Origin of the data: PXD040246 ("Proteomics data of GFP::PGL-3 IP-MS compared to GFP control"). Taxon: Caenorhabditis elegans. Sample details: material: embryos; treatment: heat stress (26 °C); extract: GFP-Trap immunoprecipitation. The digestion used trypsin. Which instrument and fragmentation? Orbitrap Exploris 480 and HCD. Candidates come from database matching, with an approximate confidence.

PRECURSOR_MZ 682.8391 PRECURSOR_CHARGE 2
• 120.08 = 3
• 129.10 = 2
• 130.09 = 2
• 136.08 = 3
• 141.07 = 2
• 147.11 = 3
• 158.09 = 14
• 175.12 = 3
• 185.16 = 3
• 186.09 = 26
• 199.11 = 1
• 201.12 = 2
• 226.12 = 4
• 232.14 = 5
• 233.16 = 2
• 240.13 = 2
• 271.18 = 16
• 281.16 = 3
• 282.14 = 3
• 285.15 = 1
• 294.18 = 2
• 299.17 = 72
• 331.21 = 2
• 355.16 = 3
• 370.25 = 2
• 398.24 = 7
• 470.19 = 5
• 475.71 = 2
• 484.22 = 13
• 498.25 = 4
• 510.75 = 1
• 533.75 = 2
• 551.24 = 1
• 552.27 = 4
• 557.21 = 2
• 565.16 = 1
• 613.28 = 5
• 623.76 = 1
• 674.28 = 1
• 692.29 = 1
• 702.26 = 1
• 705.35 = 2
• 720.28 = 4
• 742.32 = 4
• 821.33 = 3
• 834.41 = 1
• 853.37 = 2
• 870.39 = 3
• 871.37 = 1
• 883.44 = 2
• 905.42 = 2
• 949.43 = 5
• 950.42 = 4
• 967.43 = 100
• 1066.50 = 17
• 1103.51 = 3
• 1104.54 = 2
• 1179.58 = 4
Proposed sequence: NALVPQEDSYTK
Match probability: 0.99
Theoretical neutral mass: 1363.6620 Da
Intensity explained: 85%
Backbone bonds with an ion: 8 of 11
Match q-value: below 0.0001
Taxon: Caenorhabditis elegans
Observed mass: 1363.664 Da
Fragment annotation: y1 = 147.11, y4 = 498.25, y5 = 613.28, y6 = 742.32, y7 = 870.39, y8 = 967.43, y8²⁺ = 484.22, y9 = 1066.50, y9²⁺ = 533.75, y10 = 1179.58, b2 = 186.09, b3 = 299.17, b4 = 398.24, y1-H2O = 129.10, y1-NH3 = 130.09, y8-H2O = 949.43, y8-NH3 = 950.42, y8-NH3²⁺ = 475.71, b3-H2O = 281.16, b3-NH3 = 282.14, a2 = 158.09, a3 = 271.18, a4 = 370.25, int. PQ = 226.12, int. PQE = 355.16, int. PQED = 470.19, int. PQEDS = 557.21, int. PQEDSY = 720.28, immonium Y = 136.08